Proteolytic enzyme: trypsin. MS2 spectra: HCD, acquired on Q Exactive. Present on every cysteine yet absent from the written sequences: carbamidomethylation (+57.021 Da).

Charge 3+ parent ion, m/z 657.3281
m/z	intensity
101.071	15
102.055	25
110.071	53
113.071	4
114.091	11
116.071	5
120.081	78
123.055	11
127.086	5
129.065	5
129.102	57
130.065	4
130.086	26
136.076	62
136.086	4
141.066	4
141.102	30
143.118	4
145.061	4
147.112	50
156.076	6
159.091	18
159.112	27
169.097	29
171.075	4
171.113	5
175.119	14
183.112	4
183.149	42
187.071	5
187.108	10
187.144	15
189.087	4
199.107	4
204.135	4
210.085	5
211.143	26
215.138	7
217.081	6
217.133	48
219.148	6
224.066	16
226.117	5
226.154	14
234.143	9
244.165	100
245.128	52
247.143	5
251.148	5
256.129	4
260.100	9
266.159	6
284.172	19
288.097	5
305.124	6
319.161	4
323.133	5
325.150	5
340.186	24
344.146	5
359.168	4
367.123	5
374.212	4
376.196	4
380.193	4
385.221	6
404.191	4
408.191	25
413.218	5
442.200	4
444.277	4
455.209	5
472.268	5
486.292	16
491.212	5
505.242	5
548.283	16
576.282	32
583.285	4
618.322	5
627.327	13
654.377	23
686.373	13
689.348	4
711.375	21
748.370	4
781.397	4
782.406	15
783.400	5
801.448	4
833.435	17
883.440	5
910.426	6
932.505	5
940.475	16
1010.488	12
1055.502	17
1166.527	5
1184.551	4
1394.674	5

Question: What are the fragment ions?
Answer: y1 = 147.112 | y2 = 284.172 | y6 = 711.375 | y7 = 782.406 | y9 = 940.475 | y10 = 1055.502 | y11 = 1184.551 | y13 = 1394.674 | b2 = 169.097 | b4 = 413.218 | b5 = 576.282 | y1-H2O = 129.102 | y1-NH3 = 130.086 | y2-H2O = 266.159 | y11-H2O = 1166.527 | a2 = 141.102 | a4 = 385.221 | a5 = 548.283 | internal-PLE = 340.186 | internal-PFY = 408.191 | internal-PLED = 455.209 | internal-PFYP = 505.242 | imm. Q = 101.071 | imm. E = 102.055 | imm. H = 110.071 | imm. F = 120.081 | imm. Y = 136.076

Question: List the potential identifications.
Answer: PAPFYPLEDGTAGEQLHK
Probability: 99%

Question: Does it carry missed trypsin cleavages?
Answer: No.

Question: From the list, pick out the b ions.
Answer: b2, b4 and b5.

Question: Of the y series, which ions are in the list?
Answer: y1, y2, y6, y7, y9, y10, y11 and y13.

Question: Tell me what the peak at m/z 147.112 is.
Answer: Ion: y1. m/z: 147.112. Corresponds to the last residue (K), charge 1+.